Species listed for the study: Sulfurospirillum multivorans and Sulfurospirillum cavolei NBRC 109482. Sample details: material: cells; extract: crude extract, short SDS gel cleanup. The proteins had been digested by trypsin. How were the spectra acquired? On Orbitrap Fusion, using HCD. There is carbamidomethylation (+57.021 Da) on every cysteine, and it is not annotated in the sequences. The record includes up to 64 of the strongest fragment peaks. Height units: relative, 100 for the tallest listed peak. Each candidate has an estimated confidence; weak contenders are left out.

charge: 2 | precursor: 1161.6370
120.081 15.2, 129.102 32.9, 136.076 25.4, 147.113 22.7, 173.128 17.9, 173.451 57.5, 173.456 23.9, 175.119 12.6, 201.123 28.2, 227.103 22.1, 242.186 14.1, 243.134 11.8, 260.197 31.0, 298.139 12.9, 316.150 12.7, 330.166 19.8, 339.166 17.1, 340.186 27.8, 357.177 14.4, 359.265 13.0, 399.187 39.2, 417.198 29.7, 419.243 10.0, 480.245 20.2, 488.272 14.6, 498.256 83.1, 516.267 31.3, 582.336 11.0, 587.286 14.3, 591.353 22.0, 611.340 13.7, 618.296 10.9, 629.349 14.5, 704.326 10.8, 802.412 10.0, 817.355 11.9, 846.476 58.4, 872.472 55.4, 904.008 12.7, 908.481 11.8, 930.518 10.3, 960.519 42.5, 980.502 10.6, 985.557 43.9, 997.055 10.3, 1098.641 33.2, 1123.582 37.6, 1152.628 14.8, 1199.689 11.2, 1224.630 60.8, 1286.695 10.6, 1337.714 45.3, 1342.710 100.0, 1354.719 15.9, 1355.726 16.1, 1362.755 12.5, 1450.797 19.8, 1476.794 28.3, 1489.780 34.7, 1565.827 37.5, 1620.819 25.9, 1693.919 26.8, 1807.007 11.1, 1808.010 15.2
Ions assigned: 147.113 [y1 +K] | 260.197 [y2 +I] | 359.265 [y3 +V] | 591.353 [y5 +TM] | 846.476 [y8 +PSA] | 960.519 [y9 +N] | 1123.582 [y10 +Y] | 1224.630 [y11 +T] | 1337.714 [y12 +L] | 1450.797 [y13 +I] | 1565.827 [y14 +D] | 1693.919 [y15 +K] | 1807.007 [y16 +I] | 904.008 [y16++] | 997.055 [y18++ +SV] | 201.123 [b2 +SI] | 330.166 [b3 +E] | 417.198 [b4 +S] | 516.267 [b5 +V] | 629.349 [b6 +I] | 872.472 [b8 +KD] | 985.557 [b9 +I] | 1098.641 [b10 +L] | 1199.689 [b11 +T] | 1362.755 [b12 +Y] | 1476.794 [b13 +N] | 129.102 [y1-H2O] | 242.186 [y2-H2O] | 399.187 [b4-H2O] | 498.256 [b5-H2O] | 611.340 [b6-H2O] | 173.128 [a2] | 488.272 [a5] | 1152.628 [prec-H2O++] | 243.134 [int IE] | 298.139 [int ESV-H2O] | 316.150 [int ESV] | 357.177 [int PSAT] | 587.286 [int PSATMV] | 136.076 [Imm-Y] | 1808.010 [y16 M+1]
Best match: SIESVIKDILTYNPSATMVIK
Confidence: 99%
Modifications: none | Calculated mass: 2321.2552 Da | Precursor error: +1.8 ppm | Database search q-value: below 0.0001 | Observed mass: 2321.259 Da
Likely also present: GYGSPEIMFPSEVLIDELAEK, 2+, precursor 1162.57. Ions: 704.326 [b7] | 930.518 [y8] | 1342.710 [y12] | 1489.780 [y13] | 1620.819 [y14]